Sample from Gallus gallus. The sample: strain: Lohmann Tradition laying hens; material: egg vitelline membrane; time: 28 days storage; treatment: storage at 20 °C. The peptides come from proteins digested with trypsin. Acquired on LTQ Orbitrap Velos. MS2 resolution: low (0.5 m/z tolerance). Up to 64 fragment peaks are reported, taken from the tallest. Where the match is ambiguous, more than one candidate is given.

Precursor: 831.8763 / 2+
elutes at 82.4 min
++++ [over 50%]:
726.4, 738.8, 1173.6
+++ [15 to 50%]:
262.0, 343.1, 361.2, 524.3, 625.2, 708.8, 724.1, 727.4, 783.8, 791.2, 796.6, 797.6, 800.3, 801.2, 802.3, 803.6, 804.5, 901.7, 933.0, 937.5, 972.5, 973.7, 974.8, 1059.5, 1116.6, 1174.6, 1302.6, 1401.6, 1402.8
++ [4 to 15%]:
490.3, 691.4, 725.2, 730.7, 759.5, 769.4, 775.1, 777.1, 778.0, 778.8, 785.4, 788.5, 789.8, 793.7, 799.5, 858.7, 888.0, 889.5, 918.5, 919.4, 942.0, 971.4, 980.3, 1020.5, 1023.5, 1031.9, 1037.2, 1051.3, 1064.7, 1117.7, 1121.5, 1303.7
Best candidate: C(+57.02)SLEGGSFVTTFDSR - almost certain
Modifications: carbamidomethylation on C1
Error: +1.5 ppm
Matched intensity: 42%
Cleavages seen: 9 of 14
Precursor neutral mass: 1661.738 Da
Order not fixed by the main ion series: C1-L3, F8-V9, F12-D13, S14-R15
Fragment ions: 361.2: b3, 490.3: b4, 524.3: y4, 625.2: y5, 691.4: b7, 726.4: y6, 727.4: y6 13C, 937.5: b9, 972.5: y8, 973.7: y8 13C, 1020.5: b10-H2O, 1059.5: y9, 1116.6: y10, 1117.7: y10 13C, 1121.5: b11-H2O, 1173.6: y11, 1174.6: y11 13C, 1302.6: y12, 1303.7: y12 13C, 1401.6: b13, 1402.8: b13 13C